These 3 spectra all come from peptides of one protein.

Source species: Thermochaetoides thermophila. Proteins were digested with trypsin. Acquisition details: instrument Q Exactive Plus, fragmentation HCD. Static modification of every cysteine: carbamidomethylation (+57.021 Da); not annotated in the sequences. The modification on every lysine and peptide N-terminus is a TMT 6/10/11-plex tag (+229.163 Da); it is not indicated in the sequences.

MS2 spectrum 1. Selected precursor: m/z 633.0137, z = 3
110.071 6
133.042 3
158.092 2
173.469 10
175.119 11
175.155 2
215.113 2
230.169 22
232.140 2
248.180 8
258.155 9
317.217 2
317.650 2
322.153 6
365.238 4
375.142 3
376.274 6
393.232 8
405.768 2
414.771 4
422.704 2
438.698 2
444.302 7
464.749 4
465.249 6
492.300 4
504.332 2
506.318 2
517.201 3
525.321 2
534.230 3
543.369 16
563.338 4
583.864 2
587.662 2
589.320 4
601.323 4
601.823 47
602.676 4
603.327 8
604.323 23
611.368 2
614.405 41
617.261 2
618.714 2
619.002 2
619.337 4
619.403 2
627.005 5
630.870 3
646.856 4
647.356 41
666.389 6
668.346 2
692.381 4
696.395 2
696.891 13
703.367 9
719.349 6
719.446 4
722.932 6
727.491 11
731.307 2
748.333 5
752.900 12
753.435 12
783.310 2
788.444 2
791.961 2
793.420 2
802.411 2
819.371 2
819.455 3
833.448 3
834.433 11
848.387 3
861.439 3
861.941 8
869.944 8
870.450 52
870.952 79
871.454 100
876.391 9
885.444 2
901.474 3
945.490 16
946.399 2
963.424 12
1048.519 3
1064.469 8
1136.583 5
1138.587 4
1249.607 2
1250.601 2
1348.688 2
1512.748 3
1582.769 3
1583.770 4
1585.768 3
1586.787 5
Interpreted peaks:
ion	m/z
y_1 +R	175.119
y_2 +G	232.140
y_5 +VLC	604.323
y_6 +D	719.349
y_7 +E	848.387
y_8++ +K	603.327
y_10++ +AE	703.367
y_11++ +V	752.900
b_1 +Y	393.232
b_2 +V	492.300
b_3 +A	563.338
b_4 +E	692.381
b_5++ +K	525.321
b_7++ +ED	647.356
b_8++ +V	696.891
b_9++ +L	753.435
b_10++ +C	833.448
y_1-NH3	158.092
y_2-NH3	215.113
y_3-NH3	375.142
a_1	365.238
precursor-H2O+++	627.005
imm(C(cam))	133.042
tag ion	230.169
Assignment: YVAEKEDVLCGR
Certainty: 99%
Close rivals: none

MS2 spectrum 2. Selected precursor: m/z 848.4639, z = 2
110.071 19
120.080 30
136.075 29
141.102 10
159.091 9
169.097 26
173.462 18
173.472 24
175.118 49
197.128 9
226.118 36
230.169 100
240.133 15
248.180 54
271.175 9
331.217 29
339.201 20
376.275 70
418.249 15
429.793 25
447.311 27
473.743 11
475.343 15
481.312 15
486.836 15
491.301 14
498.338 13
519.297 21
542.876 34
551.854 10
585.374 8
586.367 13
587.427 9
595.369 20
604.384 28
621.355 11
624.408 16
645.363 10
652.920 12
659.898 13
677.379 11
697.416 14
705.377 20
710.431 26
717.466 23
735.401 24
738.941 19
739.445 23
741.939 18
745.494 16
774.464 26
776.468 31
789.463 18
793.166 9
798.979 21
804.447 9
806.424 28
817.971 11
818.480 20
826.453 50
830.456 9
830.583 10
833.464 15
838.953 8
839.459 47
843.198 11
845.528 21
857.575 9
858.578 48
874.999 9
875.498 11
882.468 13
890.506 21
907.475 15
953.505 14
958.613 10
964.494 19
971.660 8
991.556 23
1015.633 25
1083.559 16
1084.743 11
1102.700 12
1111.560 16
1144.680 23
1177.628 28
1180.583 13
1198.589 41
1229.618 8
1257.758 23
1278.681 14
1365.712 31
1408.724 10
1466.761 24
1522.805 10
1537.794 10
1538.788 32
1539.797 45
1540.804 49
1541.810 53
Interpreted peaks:
ion	m/z
y_1 +R	175.118
y_4 +PII	498.338
y_5 +S	585.374
y_7 +GF	789.463
y_8 +T	890.506
y_9 +T	991.556
y_10 +W	1177.628
y_11 +T	1278.681
y_12 +S	1365.712
b_1 +T	331.217
b_2 +S	418.249
b_3 +T	519.297
b_4 +W	705.377
b_5 +T	806.424
b_6 +T	907.475
b_7 +G	964.494
b_8 +F	1111.560
b_9 +S	1198.589
b_11 +PI	1408.724
y_2-NH3	271.175
y_4-NH3	481.312
b_9-H2O	1180.583
a_3	491.301
a_4	677.379
a_8	1083.559
precursor-H2O++	839.459
imm(F)	120.080
imm(W)	159.091
tag ion	230.169
Assignment: TSTWTTGFSPIIR
Certainty: 99%
Close rivals: none

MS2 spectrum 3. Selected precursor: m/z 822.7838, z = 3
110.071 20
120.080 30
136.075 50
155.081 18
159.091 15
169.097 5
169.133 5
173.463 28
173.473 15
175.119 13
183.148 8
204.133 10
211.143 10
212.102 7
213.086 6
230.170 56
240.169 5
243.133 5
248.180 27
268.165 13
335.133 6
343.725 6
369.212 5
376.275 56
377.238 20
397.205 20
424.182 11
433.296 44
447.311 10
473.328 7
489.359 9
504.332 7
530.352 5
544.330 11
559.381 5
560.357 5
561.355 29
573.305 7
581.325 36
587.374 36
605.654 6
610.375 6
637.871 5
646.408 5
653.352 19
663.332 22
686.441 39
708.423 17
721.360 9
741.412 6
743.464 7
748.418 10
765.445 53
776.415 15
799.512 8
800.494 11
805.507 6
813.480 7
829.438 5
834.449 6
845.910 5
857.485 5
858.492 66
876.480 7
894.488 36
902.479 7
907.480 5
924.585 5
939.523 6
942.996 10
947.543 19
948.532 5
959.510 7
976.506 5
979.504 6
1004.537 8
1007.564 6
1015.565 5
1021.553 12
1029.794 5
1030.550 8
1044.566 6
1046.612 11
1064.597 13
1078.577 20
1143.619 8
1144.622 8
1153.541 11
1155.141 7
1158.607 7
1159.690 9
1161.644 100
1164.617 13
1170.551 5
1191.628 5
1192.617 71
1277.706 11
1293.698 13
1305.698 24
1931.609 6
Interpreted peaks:
ion	m/z
y_1 +K	376.275
y_2 +G	433.296
y_3 +Q	561.355
y_4 +F	708.423
y_5 +G	765.445
y_6 +E	894.488
y_7 +L	1007.564
y_8 +G	1064.597
y_9 +P	1161.644
y_9++	581.325
y_10++ +L	637.871
b_1 +F	377.238
b_3 +PI	587.374
b_4 +V	686.441
b_5 +G	743.464
b_6 +D	858.492
b_7 +Y	1021.553
b_8 +G	1078.577
b_9 +N	1192.617
b_10 +L	1305.698
y_3-NH3	544.330
y_5-NH3	748.418
y_6-H2O	876.480
y_9-NH3	1144.622
a_3	559.381
a_9	1164.617
a_10	1277.706
internal PG	155.081
internal PI-CO	183.148
internal PI	211.143
internal LE	243.133
internal LPG	268.165
internal YGN	335.133
internal PGLE	397.205
imm(F)	120.080
imm(Y)	136.075
tag ion	230.170
Assignment: FPIVGDYGNLPGLEGFQGK
Certainty: 99%
Close rivals: none

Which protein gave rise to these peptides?
Isoleucine--tRNA ligase, mitochondrial (CTHT_0073700, G0SHX4, Chaetomium thermophilum).

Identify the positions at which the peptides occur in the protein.
TSTWTTGFSPIIR (60-72), FPIVGDYGNLPGLEGFQGK (614-632), YVAEKEDVLCGR (1354-1365).

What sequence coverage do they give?
The peptides cover 44 of the 1375 residues, i.e. 3%.